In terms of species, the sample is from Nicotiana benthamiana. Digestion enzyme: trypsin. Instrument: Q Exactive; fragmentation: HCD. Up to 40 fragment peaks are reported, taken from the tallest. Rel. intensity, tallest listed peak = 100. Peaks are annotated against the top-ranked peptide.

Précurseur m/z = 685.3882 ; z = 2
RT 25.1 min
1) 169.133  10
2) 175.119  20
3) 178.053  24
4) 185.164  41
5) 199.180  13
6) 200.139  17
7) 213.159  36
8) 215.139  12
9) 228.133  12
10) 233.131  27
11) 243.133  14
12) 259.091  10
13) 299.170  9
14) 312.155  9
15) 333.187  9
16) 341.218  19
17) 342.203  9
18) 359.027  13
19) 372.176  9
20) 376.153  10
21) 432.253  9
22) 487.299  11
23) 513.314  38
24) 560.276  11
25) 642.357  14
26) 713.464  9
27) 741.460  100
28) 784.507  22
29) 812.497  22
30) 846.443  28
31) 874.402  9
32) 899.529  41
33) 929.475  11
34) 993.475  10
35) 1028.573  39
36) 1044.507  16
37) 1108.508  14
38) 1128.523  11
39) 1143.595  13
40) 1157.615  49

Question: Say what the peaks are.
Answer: y7 741.460, y11 1157.615, a2 185.164, y9 899.529, y10 1028.573, b2 213.159, y8 812.497, y1 175.119, int. LE 243.133, int. LE-28 215.139, int. EE 259.091, y3 333.187, int. LEE 372.176, y4 432.253, b3 342.203

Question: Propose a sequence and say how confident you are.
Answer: VLEESAPVLVSAR
Confidence: 0.99

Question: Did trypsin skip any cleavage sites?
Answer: No.

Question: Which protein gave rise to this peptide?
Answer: Plant UBX domain-containing protein 10 (LOC107830718, A0A1S4DKB5, Nicotiana tabacum), residues 280 to 292; the same sequence is also encoded elsewhere (other genes: 1).